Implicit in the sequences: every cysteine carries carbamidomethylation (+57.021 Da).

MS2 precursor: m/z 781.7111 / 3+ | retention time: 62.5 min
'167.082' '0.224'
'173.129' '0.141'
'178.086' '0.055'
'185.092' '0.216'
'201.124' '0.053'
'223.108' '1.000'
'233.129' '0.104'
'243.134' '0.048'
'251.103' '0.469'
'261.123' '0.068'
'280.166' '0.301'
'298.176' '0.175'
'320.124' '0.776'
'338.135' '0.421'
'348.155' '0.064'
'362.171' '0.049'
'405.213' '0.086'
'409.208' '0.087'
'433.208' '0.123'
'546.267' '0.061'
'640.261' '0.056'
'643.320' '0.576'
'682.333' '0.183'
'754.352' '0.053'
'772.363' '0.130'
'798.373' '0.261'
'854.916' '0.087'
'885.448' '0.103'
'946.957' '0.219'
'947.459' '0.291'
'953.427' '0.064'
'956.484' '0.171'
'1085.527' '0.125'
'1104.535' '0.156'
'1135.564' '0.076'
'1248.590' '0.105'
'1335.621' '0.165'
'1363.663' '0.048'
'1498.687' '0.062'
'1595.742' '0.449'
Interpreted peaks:
- y3, 409.208
- y4, 546.267
- y5, 643.320
- y6, 772.363
- y7, 885.448
- y8, 956.484
- y9, 1085.527
- y10, 1248.590
- y11, 1335.621
- y12, 1498.687
- y13, 1595.742
- y13 2+, 798.373
- y14 2+, 854.916
- y16 2+, 946.957
- b2, 251.103
- b3, 338.135
- y6-H2O, 754.352
- b3-H2O, 320.124
- b4-H2O, 433.208
- a2, 223.108
- int. PS-H2O, 167.082
- int. SL-CO, 173.129
- int. PS, 185.092
- int. SL, 201.124
- int. PY-CO, 233.129
- int. LE, 243.134
- int. PY, 261.123
- int. SLP-H2O, 280.166
- int. SLP, 298.176
- int. PYS, 348.155
- int. PYSYE, 640.261
- y16 2+ M+1, 947.459
Assignment: SYSLPSLPYSYEALEPHFDK
Reliability: secure, 99%
PTMs: none
Calculated mass: 2342.1107 Da
Error: +0.3 ppm
Matched intensity: 91%
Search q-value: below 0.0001
Protein match: Superoxide dismutase (sodA, A0A6L9JLF5)
Position in protein: 2-21
Observed mass: 2342.111 Da
Residues the ladder does not order: S1-Y2, P5-S6, F18-K20

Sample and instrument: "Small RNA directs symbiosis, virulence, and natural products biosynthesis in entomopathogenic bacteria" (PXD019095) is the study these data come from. The specimen is from Photorhabdus laumondii. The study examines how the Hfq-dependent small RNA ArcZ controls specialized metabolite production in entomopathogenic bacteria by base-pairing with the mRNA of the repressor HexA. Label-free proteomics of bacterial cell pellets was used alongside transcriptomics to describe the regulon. The peptides come from proteins digested with trypsin. Instrument = Q Exactive.